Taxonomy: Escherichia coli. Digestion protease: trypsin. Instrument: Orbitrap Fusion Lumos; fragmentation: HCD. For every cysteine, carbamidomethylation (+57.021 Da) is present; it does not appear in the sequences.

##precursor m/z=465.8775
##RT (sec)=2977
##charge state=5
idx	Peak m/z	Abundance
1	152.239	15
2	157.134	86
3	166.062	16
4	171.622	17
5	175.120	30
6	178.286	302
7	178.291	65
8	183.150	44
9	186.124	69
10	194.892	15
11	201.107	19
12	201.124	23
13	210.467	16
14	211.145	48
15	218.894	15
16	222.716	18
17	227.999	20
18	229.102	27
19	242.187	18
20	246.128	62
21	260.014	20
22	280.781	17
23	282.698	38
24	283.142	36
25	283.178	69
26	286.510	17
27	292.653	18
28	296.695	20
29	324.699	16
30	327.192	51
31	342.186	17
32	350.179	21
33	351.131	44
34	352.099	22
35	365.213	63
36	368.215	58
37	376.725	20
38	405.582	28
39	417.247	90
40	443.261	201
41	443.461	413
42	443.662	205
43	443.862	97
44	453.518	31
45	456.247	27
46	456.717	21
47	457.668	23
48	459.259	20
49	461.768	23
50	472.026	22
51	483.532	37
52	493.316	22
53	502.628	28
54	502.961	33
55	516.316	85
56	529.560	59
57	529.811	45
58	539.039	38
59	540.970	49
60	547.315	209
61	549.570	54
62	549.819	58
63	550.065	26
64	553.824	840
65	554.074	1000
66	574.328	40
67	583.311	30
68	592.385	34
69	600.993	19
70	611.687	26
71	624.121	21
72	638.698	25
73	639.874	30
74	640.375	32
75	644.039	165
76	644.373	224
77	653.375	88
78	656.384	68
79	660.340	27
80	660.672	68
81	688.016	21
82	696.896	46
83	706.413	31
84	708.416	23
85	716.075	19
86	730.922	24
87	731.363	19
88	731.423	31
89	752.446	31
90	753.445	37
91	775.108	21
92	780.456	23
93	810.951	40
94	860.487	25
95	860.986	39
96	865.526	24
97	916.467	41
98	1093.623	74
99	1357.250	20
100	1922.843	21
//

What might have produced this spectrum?
LPGKPLVDINGKPMIVHVLER 99%

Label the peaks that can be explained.
175.12,y1
417.25,y3
516.32,y4
653.38,y5
327.19,y5(2+)
752.45,y6
376.73,y6(2+)
865.53,y7
1093.62,y9
547.32,y9(2+)
365.21,y9(3+)
639.87,y11(2+)
696.90,y12(2+)
753.45,y13(2+)
502.63,y13(3+)
810.95,y14(2+)
540.97,y14(3+)
860.49,y15(2+)
611.69,y16(3+)
644.04,y17(3+)
443.26,y20(5+)
211.15,b2
493.32,b5
730.92,b14(2+)
368.22,y6-17(2+)
183.15,a2
283.18,internal PGK
342.19,internal PMI
592.39,internal PGKPLV
443.46,y20(5+) iso1
443.66,y20(5+) iso2
443.86,y20(5+) iso3
502.96,y13(3+) iso1
640.38,y11(2+) iso1
644.37,y17(3+) iso1
731.42,b14(2+) iso1
860.99,y15(2+) iso1